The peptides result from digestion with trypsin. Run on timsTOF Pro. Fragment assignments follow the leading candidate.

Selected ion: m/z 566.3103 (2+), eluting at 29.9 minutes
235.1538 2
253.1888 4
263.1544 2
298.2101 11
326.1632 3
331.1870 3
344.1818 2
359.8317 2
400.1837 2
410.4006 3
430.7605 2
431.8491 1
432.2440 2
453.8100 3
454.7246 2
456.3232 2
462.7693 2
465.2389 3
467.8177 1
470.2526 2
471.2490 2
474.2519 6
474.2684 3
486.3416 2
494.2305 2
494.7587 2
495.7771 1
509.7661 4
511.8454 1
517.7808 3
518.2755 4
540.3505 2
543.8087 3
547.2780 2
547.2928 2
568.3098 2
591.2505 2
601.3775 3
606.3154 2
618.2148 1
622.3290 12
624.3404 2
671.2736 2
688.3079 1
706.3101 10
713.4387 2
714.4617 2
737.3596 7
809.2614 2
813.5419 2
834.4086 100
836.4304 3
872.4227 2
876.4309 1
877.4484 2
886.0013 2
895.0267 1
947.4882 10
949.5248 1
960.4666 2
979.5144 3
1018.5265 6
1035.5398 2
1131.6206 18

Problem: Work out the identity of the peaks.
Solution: y5 622.3290 | y6 +D 737.3596 | y7 +P 834.4086 | y8 +L 947.4882 | y8^2 474.2519 | y9 +A 1018.5265 | y9^2 509.7661 | b3 +IAL 298.2101 | y4-H2O 547.2928 | y8-H2O^2 465.2389

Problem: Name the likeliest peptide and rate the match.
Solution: IALPDGFRDK, 0.99

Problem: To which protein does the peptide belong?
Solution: Cell division protein DipM (dipM, A0A0H3C9Q9), residues 387 to 396.